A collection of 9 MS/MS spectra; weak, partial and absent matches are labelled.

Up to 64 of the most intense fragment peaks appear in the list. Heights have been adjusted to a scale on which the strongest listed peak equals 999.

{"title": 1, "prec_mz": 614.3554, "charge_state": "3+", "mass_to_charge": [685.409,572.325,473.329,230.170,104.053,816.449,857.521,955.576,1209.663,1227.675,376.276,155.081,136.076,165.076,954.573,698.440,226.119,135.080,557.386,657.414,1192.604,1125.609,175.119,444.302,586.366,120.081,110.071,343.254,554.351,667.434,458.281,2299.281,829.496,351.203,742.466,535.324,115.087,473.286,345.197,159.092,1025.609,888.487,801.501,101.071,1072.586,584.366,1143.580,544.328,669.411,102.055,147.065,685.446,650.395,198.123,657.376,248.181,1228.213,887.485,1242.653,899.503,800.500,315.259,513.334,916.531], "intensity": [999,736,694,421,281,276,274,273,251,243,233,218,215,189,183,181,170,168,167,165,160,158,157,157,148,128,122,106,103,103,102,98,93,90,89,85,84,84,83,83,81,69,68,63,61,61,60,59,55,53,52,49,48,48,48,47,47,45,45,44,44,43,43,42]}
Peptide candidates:
1. [+229.1629]-DLNLMAPGLTIQAVR (prob. 0.99)
Intensity explained: 44%
Observed mass: 1840.044 Da
Peaks accounted for:
101.071: imm Q
104.053: imm M
175.119: y1
226.119: internal APG
230.170: whole tag
345.197: b1
458.281: b2
473.286: y4
544.328: a3
572.325: b3
586.366: y5
657.414: a4
685.409: b4
800.500: y7
816.449: b5
857.521: y8
887.485: b6
954.573: y9
1025.609: y10

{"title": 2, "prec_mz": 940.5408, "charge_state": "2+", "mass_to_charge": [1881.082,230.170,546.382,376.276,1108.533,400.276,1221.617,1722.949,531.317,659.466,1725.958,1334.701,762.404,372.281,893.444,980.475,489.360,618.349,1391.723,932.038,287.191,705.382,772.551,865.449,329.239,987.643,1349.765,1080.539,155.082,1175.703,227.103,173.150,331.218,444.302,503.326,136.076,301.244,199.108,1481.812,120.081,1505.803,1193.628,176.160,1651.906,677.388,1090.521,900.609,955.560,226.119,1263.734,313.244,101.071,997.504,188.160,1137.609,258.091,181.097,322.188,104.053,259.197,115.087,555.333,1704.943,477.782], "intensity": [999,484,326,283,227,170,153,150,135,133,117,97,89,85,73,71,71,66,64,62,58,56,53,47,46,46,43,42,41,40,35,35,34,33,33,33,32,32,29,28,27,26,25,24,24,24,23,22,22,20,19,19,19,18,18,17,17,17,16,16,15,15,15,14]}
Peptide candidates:
1. [+229.1629]-GLMSSGMSQLIGLK[+229.1629] (prob. 0.99)
Intensity explained: 62%
Observed mass: 1879.067 Da
Peaks accounted for:
101.071: imm Q
104.053: imm M
230.170: whole tag
259.197: a1
287.191: b1
372.281: a2
376.276: y1
400.276: b2
489.360: y2
503.326: a3
531.317: b3
546.382: y3
618.349: b4
659.466: y4
677.388: a5
705.382: b5
762.404: b6
772.551: y5
865.449: a7
893.444: b7
900.609: y6
932.038: parent-NH3^2
980.475: b8
987.643: y7
1080.539: a9
1090.521: b9-H2O
1108.533: b9
1175.703: y9
1193.628: a10
1221.617: b10
1334.701: b11
1349.765: y11
1391.723: b12

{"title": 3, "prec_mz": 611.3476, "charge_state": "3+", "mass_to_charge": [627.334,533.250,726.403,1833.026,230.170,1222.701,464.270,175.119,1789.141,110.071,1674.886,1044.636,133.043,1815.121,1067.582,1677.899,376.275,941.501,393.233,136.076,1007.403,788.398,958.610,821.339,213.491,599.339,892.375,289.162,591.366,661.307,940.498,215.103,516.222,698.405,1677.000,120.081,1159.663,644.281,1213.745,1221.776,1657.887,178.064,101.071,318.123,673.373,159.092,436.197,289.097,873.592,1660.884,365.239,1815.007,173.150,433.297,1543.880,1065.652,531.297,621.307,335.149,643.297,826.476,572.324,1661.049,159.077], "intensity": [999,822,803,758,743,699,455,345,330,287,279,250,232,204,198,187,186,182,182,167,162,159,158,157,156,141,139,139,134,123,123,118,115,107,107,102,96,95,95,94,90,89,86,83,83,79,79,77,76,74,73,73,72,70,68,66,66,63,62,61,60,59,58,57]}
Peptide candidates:
1. [+229.1629]-TNLDDLVK[+229.1629]GENR (prob. 0.90)
Intensity explained: 15%
Observed mass: 1831.021 Da
Peaks accounted for:
175.119: y1
230.170: whole tag
289.162: y2
673.373: b4
788.398: b5
1044.636: y7
1159.663: y8
1543.880: b10

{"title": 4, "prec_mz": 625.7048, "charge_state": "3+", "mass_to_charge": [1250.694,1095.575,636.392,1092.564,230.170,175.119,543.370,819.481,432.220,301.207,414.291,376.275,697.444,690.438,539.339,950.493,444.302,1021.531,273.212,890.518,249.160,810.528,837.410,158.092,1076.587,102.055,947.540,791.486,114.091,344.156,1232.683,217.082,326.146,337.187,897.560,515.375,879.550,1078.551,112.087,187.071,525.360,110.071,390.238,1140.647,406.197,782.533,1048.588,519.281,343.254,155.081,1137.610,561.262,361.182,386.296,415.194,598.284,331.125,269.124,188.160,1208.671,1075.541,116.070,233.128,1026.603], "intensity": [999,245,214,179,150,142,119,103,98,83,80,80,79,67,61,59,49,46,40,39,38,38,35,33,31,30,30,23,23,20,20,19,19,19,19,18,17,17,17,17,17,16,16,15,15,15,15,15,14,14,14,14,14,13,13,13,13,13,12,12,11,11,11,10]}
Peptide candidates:
1. [+229.1629]-LTVPGLSENVPYK[+229.1629] (prob. 0.99)
Intensity explained: 26%
Observed mass: 1874.093 Da
Peaks accounted for:
102.055: imm E
230.170: whole tag
331.125: internal SEN
343.254: b1
376.275: y1
444.302: b2
515.375: a3
525.360: b3-H2O
539.339: y2
543.370: b3
598.284: internal PGLSEN
636.392: y3
697.444: b5
782.533: a6
810.528: b6
879.550: b7-H2O
897.560: b7
1026.603: b8
1140.647: b9

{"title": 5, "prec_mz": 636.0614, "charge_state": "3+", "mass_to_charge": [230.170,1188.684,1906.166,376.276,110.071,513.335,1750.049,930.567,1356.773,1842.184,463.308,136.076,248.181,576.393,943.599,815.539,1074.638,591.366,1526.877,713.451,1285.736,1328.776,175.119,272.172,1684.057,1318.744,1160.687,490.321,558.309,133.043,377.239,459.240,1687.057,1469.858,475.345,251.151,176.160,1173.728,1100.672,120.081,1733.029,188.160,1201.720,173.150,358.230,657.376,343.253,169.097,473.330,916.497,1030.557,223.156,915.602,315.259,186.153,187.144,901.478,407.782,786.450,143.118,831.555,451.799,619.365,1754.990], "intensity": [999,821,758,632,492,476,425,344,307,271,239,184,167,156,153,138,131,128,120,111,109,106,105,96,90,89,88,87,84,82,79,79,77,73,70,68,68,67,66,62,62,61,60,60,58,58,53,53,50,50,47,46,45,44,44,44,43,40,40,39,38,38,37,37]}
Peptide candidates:
1. [+229.1629]-LK[+229.1629]DDLGTITNK[+229.1629] picked at isotope +1 (prob. 0.90)
Intensity explained: 27%
Observed mass: 1905.162 Da (M+1 peak)
Peaks accounted for:
230.170: whole tag
315.259: a1
343.253: b1
376.276: y1
490.321: y2
591.366: y3
815.539: b3
930.567: b4
1100.672: b6
1173.728: a7
1201.720: b7

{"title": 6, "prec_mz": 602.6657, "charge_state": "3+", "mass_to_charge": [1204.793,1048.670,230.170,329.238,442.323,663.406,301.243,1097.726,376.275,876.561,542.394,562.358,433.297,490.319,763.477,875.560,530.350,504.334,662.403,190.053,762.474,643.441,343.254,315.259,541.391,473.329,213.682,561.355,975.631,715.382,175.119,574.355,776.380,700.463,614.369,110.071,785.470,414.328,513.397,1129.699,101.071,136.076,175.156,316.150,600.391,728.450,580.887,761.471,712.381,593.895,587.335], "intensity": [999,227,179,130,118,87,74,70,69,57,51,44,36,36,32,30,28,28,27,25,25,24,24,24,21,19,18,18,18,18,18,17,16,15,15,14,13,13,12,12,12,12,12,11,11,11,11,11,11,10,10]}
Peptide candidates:
1. [+42.0106]-M[+15.9949]DK[+229.1629]NIGEQLNK[+229.1629] (prob. 0.90)
Intensity explained: 12%
Observed mass: 1804.975 Da
Peaks accounted for:
101.071: imm Q
190.053: b1
230.170: whole tag
376.275: y1
490.319: y2
712.381: b4-CH4SO
776.380: b4

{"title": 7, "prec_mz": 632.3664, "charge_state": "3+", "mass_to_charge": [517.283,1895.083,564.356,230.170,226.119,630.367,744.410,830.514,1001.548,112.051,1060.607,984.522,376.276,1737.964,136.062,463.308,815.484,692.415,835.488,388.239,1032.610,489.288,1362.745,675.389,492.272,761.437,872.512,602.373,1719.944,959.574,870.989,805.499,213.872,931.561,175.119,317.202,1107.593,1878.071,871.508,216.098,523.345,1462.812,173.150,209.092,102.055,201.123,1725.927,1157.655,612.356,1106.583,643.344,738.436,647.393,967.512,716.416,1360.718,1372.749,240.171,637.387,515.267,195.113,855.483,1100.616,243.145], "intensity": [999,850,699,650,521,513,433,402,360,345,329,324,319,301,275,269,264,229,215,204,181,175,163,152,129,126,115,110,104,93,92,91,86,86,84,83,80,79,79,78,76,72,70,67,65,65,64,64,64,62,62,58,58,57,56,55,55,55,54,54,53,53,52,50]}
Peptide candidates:
1. [+229.1629]-QK[+229.1629]DTEPTNFK[+229.1629] (prob. 0.90)
Intensity explained: 28%
Observed mass: 1894.077 Da
Peaks accounted for:
102.055: imm E
230.170: whole tag
376.276: y1
523.345: y2
637.387: y3
738.436: y4
830.514: b3
835.488: y5
931.561: b4
1032.610: a5
1060.607: b5
1157.655: b6
1372.749: b8
1895.083: parent

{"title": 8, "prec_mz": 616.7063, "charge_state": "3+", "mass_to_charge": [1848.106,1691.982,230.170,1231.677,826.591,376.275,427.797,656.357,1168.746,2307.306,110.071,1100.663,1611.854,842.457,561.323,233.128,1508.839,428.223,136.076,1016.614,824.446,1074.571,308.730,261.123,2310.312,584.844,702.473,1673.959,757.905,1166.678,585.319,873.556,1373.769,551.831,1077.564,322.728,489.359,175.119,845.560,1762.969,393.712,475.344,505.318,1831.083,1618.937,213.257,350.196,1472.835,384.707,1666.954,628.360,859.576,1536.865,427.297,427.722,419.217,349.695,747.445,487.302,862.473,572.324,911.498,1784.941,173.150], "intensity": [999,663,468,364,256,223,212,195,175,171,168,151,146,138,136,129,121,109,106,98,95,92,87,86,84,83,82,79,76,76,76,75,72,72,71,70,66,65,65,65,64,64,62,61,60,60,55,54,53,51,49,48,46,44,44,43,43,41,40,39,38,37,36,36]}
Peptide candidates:
1. [+229.1629]-K[+229.1629]TGQLDELEK[+229.1629] (prob. 0.75)
Observed mass: 1847.097 Da
Peaks accounted for:
230.170: whole tag
376.275: y1
487.302: y2-H2O
505.318: y2
747.445: y4
845.560: a4
862.473: y5
873.556: b4
1472.835: b9
1848.106: parent

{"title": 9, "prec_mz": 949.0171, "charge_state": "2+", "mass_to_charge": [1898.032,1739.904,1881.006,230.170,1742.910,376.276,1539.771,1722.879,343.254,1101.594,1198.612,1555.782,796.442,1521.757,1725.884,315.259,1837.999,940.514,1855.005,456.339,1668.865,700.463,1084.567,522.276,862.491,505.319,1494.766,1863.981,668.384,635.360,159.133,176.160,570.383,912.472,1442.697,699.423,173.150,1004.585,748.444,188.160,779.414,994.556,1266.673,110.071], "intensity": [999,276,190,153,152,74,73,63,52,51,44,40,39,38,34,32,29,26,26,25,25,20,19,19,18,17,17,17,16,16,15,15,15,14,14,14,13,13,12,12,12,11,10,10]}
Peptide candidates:
1. [+229.1629]-ILNEMRDQYEK[+229.1629] (prob. 0.99)
Intensity explained: 22%
Observed mass: 1896.020 Da
Peaks accounted for:
230.170: whole tag
315.259: a1
343.254: b1
376.276: y1
456.339: b2
505.319: y2
570.383: b3
668.384: y3
699.423: b4
779.414: y4-NH3
796.442: y4
1084.567: b7-NH3
1101.594: b7
1198.612: y7
1521.757: b10

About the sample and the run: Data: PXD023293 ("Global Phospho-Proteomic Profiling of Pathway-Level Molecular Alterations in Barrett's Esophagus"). Sample source (organism): Homo sapiens. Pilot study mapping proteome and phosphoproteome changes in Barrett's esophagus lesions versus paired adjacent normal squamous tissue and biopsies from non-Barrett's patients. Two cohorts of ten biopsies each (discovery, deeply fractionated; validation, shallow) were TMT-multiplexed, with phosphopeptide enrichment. The sample was digested using trypsin. The mass spectrometer was Q Exactive HF-X. Fragment peaks have been charge-reduced to 1+ wherever their charge could be determined.